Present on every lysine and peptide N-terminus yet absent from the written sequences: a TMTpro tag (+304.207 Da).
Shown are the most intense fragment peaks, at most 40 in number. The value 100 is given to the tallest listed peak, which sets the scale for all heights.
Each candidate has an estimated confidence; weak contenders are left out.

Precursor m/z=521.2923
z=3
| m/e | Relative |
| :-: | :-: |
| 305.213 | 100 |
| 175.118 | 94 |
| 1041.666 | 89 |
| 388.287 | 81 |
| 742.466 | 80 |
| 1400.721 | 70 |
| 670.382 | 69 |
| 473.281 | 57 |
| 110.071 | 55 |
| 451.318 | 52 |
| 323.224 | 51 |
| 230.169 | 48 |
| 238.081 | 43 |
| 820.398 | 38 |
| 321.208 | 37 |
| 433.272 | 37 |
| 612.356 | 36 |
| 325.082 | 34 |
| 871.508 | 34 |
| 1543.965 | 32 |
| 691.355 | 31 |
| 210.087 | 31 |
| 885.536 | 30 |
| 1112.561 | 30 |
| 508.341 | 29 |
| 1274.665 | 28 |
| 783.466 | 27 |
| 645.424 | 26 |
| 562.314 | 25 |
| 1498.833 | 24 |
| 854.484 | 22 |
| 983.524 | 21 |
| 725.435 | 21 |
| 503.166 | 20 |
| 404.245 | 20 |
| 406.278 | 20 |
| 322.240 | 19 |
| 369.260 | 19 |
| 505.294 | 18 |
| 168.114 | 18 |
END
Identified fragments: 305.213 [whole tag], 175.118 [y1], 742.466 [y6], 473.281 [y4], 820.398 [b4], 433.272 [b1], 612.356 [y5-17], 871.508 [y7], 691.355 [b3], 1112.561 [y9-17], 1274.665 [b8], 562.314 [b2], 854.484 [y7-17], 983.524 [y8-17], 725.435 [y6-17]
Putative peptide: QEEELRGQIR
Confidence: secure
PTMs: only the fixed ones; Elemental formula: C59[13C]7H113N19[15N]2O22; Monoisotopic mass: 1560.8545 Da; Error: +0.4 ppm; Matched intensity: 41%; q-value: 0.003; Protein's organism: Mus musculus

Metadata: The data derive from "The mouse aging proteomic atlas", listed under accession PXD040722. Material from Mus musculus was analysed. The sample: strain: C57BL/6J; genotype: wild type; mixed in run: ages 6, 15, 24 and 30 months. Digestion: trypsin. Recorded on Orbitrap Fusion Lumos.